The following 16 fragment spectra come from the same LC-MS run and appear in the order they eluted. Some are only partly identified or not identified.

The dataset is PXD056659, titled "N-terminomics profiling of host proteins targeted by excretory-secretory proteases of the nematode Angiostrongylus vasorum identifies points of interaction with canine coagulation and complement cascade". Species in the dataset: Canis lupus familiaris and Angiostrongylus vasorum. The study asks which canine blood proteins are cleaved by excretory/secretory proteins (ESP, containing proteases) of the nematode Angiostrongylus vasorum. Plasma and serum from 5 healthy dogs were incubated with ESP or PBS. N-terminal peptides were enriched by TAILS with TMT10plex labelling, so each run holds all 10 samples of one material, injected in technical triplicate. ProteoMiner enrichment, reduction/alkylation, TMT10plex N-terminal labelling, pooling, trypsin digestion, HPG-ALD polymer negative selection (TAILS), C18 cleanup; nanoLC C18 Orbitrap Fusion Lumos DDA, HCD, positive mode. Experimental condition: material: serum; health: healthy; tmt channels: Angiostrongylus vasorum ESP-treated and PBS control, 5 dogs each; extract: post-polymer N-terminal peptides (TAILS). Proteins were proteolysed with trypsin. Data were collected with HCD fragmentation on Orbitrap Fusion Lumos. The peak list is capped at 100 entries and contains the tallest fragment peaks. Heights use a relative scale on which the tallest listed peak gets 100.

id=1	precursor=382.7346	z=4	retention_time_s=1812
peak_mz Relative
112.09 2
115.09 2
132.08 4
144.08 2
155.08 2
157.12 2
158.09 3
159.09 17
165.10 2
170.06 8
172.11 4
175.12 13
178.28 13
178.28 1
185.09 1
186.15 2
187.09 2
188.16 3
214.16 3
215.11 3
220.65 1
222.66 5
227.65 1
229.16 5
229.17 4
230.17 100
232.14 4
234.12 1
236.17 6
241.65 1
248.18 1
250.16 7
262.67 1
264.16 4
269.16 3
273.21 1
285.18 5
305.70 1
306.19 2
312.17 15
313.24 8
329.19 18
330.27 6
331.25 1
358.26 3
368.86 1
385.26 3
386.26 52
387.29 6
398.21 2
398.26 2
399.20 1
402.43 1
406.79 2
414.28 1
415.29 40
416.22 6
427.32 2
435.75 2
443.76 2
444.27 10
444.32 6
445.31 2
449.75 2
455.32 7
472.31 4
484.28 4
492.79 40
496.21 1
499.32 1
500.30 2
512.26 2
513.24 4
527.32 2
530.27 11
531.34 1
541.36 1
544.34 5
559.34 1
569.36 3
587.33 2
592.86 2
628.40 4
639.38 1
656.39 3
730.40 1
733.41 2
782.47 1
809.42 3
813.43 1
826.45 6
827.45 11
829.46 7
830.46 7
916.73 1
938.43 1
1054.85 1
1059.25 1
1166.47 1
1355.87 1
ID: [TMT6plex]-GDK[TMT6plex]GAPGRPGR via the M+2 peak
Confidence: 0.90
Peak annotations: [(175.12, "y1 +R"), (232.14, "y2 +G"), (329.19, "y3 +P"), (165.10, "y3^2"), (444.27, "b5^2"), (492.79, "b6^2 +P"), (158.09, "y1-NH3"), (215.11, "y2-NH3"), (312.17, "y3-NH3"), (435.75, "b5-NH3^2"), (484.28, "b6-NH3^2"), (112.09, "imm R-NH3"), (230.17, "intact tag")]

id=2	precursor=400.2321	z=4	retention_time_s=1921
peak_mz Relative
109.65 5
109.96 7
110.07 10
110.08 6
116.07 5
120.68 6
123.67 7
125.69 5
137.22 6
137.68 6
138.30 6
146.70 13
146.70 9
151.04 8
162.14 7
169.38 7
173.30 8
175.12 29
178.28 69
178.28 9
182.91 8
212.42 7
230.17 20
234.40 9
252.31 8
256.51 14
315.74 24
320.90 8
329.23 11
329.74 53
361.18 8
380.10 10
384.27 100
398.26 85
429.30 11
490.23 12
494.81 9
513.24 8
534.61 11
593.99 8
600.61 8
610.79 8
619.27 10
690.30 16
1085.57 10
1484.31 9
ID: [TMT6plex]-AK[TMT6plex]HIAEEADR
Confidence: 0.99
Error: +0.2 ppm
Peak annotations: [(175.12, "y1 +R"), (361.18, "y3 +AD"), (490.23, "y4 +E"), (619.27, "y5 +E"), (690.30, "y6 +A"), (329.74, "b2^2 +[TMT6plex]-AK[TMT6plex]"), (398.26, "b3^2 +H"), (110.07, "imm H"), (230.17, "intact tag")]

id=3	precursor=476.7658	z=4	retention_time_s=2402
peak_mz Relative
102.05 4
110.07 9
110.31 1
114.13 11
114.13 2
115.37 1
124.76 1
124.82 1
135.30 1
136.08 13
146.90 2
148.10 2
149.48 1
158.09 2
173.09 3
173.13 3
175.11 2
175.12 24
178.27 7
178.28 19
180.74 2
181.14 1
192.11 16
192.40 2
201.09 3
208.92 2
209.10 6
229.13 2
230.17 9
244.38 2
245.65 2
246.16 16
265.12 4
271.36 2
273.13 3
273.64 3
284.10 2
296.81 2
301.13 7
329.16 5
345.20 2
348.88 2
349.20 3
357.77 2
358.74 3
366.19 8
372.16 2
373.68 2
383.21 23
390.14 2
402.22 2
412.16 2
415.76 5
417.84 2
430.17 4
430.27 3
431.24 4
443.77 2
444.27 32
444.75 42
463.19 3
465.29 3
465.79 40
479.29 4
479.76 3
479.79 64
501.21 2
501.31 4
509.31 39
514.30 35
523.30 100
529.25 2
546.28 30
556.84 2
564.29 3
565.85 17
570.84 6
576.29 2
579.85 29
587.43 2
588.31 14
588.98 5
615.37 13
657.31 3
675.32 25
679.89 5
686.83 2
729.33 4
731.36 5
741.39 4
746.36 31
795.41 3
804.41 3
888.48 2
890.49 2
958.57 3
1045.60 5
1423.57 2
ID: [TMT6plex]-K[TMT6plex]EGGGASLAEYHAR
Confidence: 0.99
Error: +1.2 ppm
Peak annotations: [(175.12, "y1 +R"), (246.16, "y2 +A"), (383.21, "y3 +H"), (192.11, "y3^2"), (546.28, "y4 +Y"), (273.64, "y4^2"), (675.32, "y5 +E"), (746.36, "y6 +A"), (373.68, "y6^2"), (587.43, "b1 +[TMT6plex]-K[TMT6plex]"), (358.74, "b2^2 +E"), (415.76, "b4^2 +GG"), (444.27, "b5^2 +G"), (958.57, "b6 +A"), (479.79, "b6^2"), (1045.60, "b7 +S"), (523.30, "b7^2"), (579.85, "b8^2 +L"), (615.37, "b9^2 +A"), (679.89, "b10^2 +E"), (158.09, "y1-NH3"), (229.13, "y2-NH3"), (366.19, "y3-NH3"), (529.25, "y4-NH3"), (657.31, "y5-H2O"), (329.16, "y5-H2O^2"), (729.33, "y6-NH3"), (514.30, "b7-H2O^2"), (570.84, "b8-H2O^2"), (173.09, "int. AE-CO"), (201.09, "int. AE"), (209.10, "int. HA"), (273.13, "int. YH-CO"), (301.13, "int. YH"), (372.16, "int. YHA"), (412.16, "int. EYH-H2O"), (430.17, "int. EYH"), (501.21, "int. AEYH"), (102.05, "imm E"), (110.07, "imm H"), (136.08, "imm Y"), (230.17, "intact tag")]

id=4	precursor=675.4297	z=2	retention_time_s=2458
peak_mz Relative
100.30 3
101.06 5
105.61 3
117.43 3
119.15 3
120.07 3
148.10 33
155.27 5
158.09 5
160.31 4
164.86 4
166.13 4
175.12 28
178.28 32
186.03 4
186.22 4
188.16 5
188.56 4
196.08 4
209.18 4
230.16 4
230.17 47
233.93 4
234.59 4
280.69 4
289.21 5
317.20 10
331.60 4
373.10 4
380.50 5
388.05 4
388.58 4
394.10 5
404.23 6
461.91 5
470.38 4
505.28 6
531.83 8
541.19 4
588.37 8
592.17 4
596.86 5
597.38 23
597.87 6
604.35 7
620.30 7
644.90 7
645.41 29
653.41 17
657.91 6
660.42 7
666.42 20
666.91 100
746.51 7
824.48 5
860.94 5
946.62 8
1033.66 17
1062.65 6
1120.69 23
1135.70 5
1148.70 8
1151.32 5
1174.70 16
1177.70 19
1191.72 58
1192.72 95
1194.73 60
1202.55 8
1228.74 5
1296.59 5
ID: [TMT6plex]-SSTVTK[TMT6plex]LR
Confidence: 0.98
Error: +0.3 ppm
Peak annotations: [(175.12, "y1 +R"), (746.51, "y4 +TK[TMT6plex]L"), (946.62, "y6 +TV"), (1033.66, "y7 +S"), (317.20, "b1 +[TMT6plex]-S"), (404.23, "b2 +S"), (505.28, "b3 +T"), (604.35, "b4 +V"), (1062.65, "b6 +TK[TMT6plex]"), (531.83, "b6^2"), (588.37, "b7^2 +L"), (158.09, "y1-NH3"), (289.21, "a1"), (666.42, "prec-H2O^2"), (666.91, "prec-NH3^2"), (230.17, "intact tag")]

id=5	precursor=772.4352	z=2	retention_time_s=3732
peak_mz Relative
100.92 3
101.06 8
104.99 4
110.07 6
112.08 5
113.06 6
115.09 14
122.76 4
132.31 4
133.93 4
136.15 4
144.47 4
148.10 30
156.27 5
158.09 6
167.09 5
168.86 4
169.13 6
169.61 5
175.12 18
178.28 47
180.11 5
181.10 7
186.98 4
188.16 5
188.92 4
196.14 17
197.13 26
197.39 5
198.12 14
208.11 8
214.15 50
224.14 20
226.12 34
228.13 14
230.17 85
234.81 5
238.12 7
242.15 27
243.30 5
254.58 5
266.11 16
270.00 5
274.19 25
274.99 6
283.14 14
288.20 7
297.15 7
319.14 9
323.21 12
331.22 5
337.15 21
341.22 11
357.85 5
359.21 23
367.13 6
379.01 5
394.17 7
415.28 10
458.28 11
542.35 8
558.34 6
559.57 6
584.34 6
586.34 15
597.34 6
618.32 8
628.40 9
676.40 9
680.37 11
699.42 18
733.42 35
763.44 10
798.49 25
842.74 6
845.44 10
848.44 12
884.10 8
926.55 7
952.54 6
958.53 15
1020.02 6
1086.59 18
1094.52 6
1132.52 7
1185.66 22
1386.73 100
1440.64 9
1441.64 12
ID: [TMT6plex]-EVQIEVSRQQV
Confidence: 0.55
Peak annotations: [(845.44, "y7"), (958.53, "y8 +I"), (1086.59, "y9 +Q"), (1185.66, "y10 +V"), (359.21, "b1 +[TMT6plex]-E"), (458.28, "b2 +V"), (586.34, "b3 +Q"), (699.42, "b4 +I"), (228.13, "y2-H2O"), (331.22, "a1"), (558.34, "a3"), (230.17, "intact tag")]

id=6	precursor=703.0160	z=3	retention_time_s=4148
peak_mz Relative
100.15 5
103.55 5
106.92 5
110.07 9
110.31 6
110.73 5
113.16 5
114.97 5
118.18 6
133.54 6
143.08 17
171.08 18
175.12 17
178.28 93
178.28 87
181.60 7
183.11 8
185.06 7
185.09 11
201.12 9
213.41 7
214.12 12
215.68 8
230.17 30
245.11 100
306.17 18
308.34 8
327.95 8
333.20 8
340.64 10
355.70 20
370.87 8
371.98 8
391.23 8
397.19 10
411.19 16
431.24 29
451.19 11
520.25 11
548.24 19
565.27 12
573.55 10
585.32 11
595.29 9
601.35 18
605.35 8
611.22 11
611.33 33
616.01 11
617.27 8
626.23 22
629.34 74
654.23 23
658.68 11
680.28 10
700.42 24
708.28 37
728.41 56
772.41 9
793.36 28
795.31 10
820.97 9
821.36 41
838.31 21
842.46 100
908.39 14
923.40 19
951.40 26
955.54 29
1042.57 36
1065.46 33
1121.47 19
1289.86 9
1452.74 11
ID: [TMT6plex]-SGGPTVNLSPPSEHC[Carbamidomethyl]IPE
Confidence: 0.90
Error: +0.3 ppm
Peak annotations: [(245.11, "y2 +PE"), (1065.46, "y9"), (431.24, "b3 +[TMT6plex]-SGG"), (629.34, "b5 +PT"), (728.41, "b6 +V"), (842.46, "b7 +N"), (955.54, "b8 +L"), (1042.57, "b9 +S"), (1452.74, "b13"), (611.33, "b5-H2O"), (601.35, "a5"), (700.42, "a6"), (411.19, "int. PPSE"), (451.19, "int. PSEH"), (548.24, "int. PPSEH"), (611.22, "int. PSEHC[Carbamidomethyl]"), (708.28, "int. PPSEHC[Carbamidomethyl]"), (110.07, "imm H"), (230.17, "intact tag")]

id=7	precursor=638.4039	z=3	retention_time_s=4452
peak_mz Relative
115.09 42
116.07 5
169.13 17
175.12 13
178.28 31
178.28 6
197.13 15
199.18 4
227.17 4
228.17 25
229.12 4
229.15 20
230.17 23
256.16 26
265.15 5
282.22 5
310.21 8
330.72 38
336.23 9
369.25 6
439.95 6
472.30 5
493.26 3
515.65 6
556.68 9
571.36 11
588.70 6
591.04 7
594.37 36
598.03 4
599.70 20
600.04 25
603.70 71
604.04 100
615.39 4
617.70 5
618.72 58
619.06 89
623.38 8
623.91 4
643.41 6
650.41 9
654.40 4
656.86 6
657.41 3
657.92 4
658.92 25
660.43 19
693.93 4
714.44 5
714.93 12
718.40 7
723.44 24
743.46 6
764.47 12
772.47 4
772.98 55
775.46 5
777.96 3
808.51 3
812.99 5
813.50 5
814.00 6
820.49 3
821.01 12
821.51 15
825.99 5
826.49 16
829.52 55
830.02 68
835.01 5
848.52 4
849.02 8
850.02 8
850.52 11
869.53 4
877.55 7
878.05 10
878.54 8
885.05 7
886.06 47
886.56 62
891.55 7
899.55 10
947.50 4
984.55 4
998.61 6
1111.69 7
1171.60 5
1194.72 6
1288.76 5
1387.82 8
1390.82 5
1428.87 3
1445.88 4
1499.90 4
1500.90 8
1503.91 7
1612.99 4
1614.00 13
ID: unknown

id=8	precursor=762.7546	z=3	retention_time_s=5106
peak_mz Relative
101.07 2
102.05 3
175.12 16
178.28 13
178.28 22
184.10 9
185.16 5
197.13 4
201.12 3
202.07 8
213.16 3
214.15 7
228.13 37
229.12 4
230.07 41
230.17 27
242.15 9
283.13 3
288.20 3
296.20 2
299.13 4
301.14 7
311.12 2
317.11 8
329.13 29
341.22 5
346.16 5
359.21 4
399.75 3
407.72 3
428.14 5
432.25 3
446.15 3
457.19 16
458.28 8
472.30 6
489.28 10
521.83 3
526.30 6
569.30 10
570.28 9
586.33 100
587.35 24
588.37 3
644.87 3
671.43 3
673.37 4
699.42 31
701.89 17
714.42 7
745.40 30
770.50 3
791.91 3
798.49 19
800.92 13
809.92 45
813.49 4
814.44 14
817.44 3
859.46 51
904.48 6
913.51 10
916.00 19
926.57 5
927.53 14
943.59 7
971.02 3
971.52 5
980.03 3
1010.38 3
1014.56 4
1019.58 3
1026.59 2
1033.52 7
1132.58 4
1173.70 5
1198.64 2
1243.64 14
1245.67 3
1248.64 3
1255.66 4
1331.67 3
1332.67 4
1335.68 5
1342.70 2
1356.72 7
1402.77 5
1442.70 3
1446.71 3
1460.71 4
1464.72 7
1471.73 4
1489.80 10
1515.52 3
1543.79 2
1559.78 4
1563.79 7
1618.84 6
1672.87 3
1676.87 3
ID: no reliable match

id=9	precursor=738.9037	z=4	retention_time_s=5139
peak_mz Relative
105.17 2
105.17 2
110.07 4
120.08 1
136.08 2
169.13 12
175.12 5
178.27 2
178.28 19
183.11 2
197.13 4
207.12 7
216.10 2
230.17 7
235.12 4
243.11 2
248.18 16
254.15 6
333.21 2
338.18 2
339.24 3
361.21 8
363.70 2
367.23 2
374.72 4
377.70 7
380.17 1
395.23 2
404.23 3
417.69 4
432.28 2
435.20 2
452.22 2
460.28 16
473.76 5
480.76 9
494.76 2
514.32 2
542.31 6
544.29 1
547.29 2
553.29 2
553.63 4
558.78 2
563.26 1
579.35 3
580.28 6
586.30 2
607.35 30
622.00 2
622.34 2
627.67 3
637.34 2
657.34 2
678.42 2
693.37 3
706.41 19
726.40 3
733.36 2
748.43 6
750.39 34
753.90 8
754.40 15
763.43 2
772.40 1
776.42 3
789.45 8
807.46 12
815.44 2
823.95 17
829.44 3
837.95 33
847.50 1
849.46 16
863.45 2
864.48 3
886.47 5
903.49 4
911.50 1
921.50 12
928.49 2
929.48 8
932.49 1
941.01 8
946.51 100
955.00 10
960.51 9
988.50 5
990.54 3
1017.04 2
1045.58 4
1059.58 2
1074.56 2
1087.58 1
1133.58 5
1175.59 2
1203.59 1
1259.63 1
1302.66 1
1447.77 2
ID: [TMT6plex]-MFVDIPIVDHQK[TMT6plex]C[Carbamidomethyl]TAAYEK[TMT6plex]
Confidence: 0.30
Peak annotations: [(911.50, "y6"), (1059.58, "y14^2"), (361.21, "b1 +[TMT6plex]-M"), (607.35, "b3 +FV"), (932.49, "b6 +DIP"), (1045.58, "b7 +I"), (753.90, "b11-H2O^2"), (754.40, "b11-NH3^2"), (333.21, "a1"), (579.35, "a3"), (110.07, "imm H"), (120.08, "imm F"), (136.08, "imm Y"), (230.17, "intact tag")]

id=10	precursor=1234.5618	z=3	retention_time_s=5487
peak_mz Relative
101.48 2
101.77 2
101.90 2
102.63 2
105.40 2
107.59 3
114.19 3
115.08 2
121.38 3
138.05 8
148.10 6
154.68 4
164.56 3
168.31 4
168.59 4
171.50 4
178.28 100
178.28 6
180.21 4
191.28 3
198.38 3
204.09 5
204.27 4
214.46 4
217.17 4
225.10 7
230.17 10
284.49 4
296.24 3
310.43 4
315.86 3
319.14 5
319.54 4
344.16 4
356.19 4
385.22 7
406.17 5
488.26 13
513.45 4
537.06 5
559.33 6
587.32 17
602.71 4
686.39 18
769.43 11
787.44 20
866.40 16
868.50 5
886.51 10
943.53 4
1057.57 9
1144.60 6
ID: [TMT6plex]-EEVVTVGNSVDQGLNQPTDDSC[Carbamidomethyl]FDPYTVSHY
Confidence: 0.90
Error: -1.1 ppm
Peak annotations: [(319.14, "y2 +HY"), (406.17, "y3 +S"), (866.40, "y7"), (488.26, "b2 +[TMT6plex]-EE"), (587.32, "b3 +V"), (686.39, "b4 +V"), (787.44, "b5 +T"), (886.51, "b6 +V"), (943.53, "b7 +G"), (1057.57, "b8 +N"), (1144.60, "b9 +S"), (769.43, "b5-H2O"), (868.50, "b6-H2O"), (559.33, "a3"), (356.19, "int. LNQ"), (230.17, "intact tag")]

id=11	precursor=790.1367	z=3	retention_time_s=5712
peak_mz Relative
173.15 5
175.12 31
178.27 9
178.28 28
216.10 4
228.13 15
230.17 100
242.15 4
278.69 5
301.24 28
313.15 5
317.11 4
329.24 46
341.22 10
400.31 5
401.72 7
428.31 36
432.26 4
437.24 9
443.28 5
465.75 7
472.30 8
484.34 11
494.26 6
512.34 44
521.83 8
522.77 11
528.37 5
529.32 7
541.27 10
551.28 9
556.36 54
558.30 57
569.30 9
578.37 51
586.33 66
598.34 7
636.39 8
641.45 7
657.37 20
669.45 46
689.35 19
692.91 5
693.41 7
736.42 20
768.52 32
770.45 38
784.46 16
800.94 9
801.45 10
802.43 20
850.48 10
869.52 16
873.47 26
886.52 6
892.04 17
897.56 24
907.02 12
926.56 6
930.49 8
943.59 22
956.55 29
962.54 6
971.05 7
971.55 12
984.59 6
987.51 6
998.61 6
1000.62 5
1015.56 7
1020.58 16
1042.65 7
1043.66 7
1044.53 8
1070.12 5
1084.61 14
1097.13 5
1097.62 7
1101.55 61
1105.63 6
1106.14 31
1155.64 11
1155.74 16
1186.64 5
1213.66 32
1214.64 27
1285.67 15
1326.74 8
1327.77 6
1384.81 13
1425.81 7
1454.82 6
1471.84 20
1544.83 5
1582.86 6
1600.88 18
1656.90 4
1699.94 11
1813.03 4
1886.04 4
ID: [TMT6plex]-VQLVESRGDLVK[TMT6plex]PGGSLR
Confidence: 0.60
Next best: [TMT6plex]-VQVLESRGDLVK[TMT6plex]PGGSLR (0.25)
Peak annotations under the best match: [(175.12, "y1 +R"), (432.26, "y4 +GSL"), (586.33, "y6 +PG"), (943.59, "y7 +K[TMT6plex]"), (472.30, "y7^2"), (1042.65, "y8 +V"), (521.83, "y8^2"), (1155.74, "y9 +L"), (578.37, "y9^2"), (1327.77, "y11 +GD"), (1699.94, "y14 +ESR"), (850.48, "y14^2"), (956.55, "y16^2 +LV"), (1020.58, "y17^2 +Q"), (329.24, "b1 +[TMT6plex]-V"), (669.45, "b4 +QLV"), (1213.66, "b9"), (1326.74, "b10 +L"), (1425.81, "b11 +V"), (892.04, "b12^2 +K[TMT6plex]"), (569.30, "y6-NH3"), (926.56, "y7-NH3"), (598.34, "b9-H2O^2"), (301.24, "a1"), (641.45, "a4"), (784.46, "prec-NH3^3"), (341.22, "int. QLV"), (512.34, "int. K[TMT6plex]PG"), (230.17, "intact tag"), (1043.66, "y8 13C")]

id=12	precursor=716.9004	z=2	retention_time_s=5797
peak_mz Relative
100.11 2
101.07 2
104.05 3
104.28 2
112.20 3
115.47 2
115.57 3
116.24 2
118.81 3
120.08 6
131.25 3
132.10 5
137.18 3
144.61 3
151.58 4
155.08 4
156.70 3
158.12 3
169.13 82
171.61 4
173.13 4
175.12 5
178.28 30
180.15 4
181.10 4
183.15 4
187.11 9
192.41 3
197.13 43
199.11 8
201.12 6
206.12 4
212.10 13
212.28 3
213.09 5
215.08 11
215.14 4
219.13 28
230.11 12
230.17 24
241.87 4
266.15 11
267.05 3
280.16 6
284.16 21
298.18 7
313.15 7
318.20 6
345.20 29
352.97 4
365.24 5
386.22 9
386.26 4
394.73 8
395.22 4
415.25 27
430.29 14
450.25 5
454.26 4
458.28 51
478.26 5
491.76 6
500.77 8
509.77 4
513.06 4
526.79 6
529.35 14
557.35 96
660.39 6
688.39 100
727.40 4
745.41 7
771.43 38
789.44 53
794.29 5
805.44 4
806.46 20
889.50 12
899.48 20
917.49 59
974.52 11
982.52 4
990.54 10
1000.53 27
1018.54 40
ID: [TMT6plex]-DIVMTQTPLSV
Confidence: 0.99
Error: +1.1 ppm
Peak annotations: [(318.20, "y3 +LSV"), (415.25, "y4 +P"), (745.41, "y7 +TQT"), (345.20, "b1 +[TMT6plex]-D"), (458.28, "b2 +I"), (557.35, "b3 +V"), (688.39, "b4 +M"), (789.44, "b5 +T"), (917.49, "b6 +Q"), (1018.54, "b7 +T"), (187.11, "y2-H2O"), (727.40, "y7-H2O"), (771.43, "b5-H2O"), (899.48, "b6-H2O"), (1000.53, "b7-H2O"), (430.29, "a2"), (529.35, "a3"), (660.39, "a4"), (889.50, "a6"), (990.54, "a7"), (173.13, "int. LS-CO"), (181.10, "int. TP-H2O"), (199.11, "int. TP"), (201.12, "int. LS"), (212.10, "int. TQ-H2O"), (230.11, "int. TQ"), (280.16, "int. PLS-H2O"), (298.18, "int. PLS"), (101.07, "imm Q"), (104.05, "imm M"), (230.17, "intact tag")]

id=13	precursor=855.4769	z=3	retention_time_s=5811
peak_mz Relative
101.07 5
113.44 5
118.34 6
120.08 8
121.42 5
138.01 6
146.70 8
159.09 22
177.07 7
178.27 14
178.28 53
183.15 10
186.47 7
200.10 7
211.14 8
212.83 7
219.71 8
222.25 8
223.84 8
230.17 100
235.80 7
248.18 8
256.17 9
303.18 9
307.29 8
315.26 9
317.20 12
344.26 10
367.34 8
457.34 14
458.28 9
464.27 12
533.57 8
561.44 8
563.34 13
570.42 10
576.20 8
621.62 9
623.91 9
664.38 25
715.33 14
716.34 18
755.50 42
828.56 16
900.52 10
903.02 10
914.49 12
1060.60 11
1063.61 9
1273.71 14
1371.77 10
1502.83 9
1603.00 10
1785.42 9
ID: [TMT6plex]-SFVTPLTSMVVTK[TMT6plex]PEGEQR
Confidence: 0.90
Error: +0.1 ppm
Peak annotations: [(303.18, "y2 +QR"), (715.33, "y6"), (1371.77, "y10"), (317.20, "b1 +[TMT6plex]-S"), (464.27, "b2 +F"), (563.34, "b3 +V"), (664.38, "b4 +T"), (101.07, "imm Q"), (120.08, "imm F"), (230.17, "intact tag")]

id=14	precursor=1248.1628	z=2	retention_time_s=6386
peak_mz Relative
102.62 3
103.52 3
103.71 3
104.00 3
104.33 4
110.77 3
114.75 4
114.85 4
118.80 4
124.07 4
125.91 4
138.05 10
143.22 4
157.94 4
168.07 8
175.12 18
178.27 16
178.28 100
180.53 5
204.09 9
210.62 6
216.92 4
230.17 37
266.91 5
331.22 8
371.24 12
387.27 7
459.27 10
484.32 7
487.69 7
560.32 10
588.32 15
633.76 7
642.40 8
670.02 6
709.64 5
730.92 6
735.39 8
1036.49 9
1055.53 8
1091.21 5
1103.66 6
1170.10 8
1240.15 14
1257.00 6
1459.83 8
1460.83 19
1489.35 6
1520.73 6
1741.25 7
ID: [TMT6plex]-TQEFWDNLEK[TMT6plex]ETEVLR
Confidence: 0.99
Error: +0.0 ppm
Peak annotations: [(175.12, "y1 +R"), (387.27, "y3 +VL"), (1103.66, "y7"), (1459.83, "y10 +NLE"), (331.22, "b1 +[TMT6plex]-T"), (459.27, "b2 +Q"), (588.32, "b3 +E"), (735.39, "b4 +F"), (1036.49, "b6 +WD"), (560.32, "a3"), (230.17, "intact tag")]

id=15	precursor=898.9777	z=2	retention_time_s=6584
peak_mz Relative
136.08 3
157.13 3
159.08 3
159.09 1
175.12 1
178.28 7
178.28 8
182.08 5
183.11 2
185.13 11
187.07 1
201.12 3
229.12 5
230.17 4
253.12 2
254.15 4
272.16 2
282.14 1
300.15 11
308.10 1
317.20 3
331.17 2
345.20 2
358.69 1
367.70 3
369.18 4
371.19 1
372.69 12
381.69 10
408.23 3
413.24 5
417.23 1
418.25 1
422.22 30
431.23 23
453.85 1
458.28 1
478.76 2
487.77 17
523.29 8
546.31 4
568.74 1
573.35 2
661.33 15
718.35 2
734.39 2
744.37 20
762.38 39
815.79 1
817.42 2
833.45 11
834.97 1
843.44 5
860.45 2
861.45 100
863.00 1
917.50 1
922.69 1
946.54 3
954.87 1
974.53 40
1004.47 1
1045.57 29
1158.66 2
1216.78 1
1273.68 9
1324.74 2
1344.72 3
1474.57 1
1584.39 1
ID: [TMT6plex]-STQDTVIALDALSAY
Confidence: 0.99
Error: +0.1 ppm
Peak annotations: [(182.08, "y1 +Y"), (253.12, "y2 +A"), (317.20, "b1 +[TMT6plex]-S"), (418.25, "b2 +T"), (546.31, "b3 +Q"), (661.33, "b4 +D"), (762.38, "b5 +T"), (861.45, "b6 +V"), (974.53, "b7 +I"), (1045.57, "b8 +A"), (1158.66, "b9 +L"), (1273.68, "b10 +D"), (1344.72, "b11 +A"), (744.37, "b5-H2O"), (843.44, "b6-H2O"), (734.39, "a5"), (833.45, "a6"), (946.54, "a7"), (157.13, "int. IA-CO"), (159.08, "int. SA"), (183.11, "int. TV-H2O"), (185.13, "int. IA"), (187.07, "int. DA"), (201.12, "int. TV"), (229.12, "int. LD"), (254.15, "int. ALS-H2O"), (272.16, "int. ALS"), (300.15, "int. ALD"), (371.19, "int. ALDA"), (413.24, "int. IALD"), (136.08, "imm Y"), (230.17, "intact tag")]

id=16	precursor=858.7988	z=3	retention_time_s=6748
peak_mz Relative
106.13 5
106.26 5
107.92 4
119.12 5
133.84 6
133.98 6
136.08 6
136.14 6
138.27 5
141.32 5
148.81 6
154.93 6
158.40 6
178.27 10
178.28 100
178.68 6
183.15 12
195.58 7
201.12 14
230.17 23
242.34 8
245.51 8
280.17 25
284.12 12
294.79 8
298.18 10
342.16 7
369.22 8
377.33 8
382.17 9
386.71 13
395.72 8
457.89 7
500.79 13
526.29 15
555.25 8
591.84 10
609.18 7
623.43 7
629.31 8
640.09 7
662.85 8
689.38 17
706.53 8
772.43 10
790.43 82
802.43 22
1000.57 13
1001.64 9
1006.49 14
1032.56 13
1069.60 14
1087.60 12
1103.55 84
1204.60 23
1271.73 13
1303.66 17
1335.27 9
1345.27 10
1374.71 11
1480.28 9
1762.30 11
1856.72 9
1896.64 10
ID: [TMT6plex]-VMTQTPLSLAVTPGELATISC[Carbamidomethyl]R
Confidence: 0.90
Error: -0.5 ppm
Peak annotations: [(1006.49, "y9"), (1103.55, "y10 +P"), (1204.60, "y11 +T"), (1303.66, "y12 +V"), (1374.71, "y13 +A"), (689.38, "b4"), (790.43, "b5 +T"), (1000.57, "b7 +PL"), (1087.60, "b8 +S"), (1271.73, "b10 +LA"), (802.43, "y7-H2O"), (772.43, "b5-H2O"), (1069.60, "b8-H2O"), (280.17, "int. PLS-H2O"), (284.12, "int. PGE"), (298.18, "int. PLS"), (369.22, "int. AVTP"), (230.17, "intact tag")]